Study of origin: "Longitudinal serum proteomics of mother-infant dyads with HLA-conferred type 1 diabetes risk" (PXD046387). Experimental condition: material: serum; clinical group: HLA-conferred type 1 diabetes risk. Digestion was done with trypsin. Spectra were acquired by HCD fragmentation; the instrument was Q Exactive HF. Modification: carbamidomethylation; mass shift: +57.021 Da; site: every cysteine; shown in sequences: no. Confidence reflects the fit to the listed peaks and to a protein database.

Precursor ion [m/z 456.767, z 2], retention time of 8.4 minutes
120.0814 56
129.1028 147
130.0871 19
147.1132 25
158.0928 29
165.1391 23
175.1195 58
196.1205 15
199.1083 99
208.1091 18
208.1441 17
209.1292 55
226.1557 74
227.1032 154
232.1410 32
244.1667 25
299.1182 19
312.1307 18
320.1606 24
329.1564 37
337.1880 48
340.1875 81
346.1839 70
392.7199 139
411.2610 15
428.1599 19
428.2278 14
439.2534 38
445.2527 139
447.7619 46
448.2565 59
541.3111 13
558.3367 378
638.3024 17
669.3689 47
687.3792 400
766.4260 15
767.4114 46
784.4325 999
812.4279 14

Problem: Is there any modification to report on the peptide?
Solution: The answer is no.

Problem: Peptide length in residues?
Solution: Peptide length = 8 residues.

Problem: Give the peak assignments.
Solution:
175.1195: y1
232.1410: y2
346.1839: y3
445.2527: y4
558.3367: y5
687.3792: y6
784.4325: y7
392.7199: y7^2+
226.1557: b2
158.0928: y1-NH3
329.1564: y3-NH3
428.2278: y4-NH3
541.3111: y5-NH3
669.3689: y6-H2O
766.4260: y7-H2O
767.4114: y7-NH3
208.1441: b2-H2O
209.1292: b2-NH3
337.1880: b3-H2O
447.7619: precursor-H2O^2+
448.2565: precursor-NH3^2+
199.1083: internal PE-CO
227.1032: internal PE
340.1875: internal PEL
439.2534: internal PELV

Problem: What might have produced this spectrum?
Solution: KPELVNGR (99%)

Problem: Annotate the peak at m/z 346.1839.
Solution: The m/z 346.1839 peak is y3, meaning the last 3 residues (NGR), charge 1+.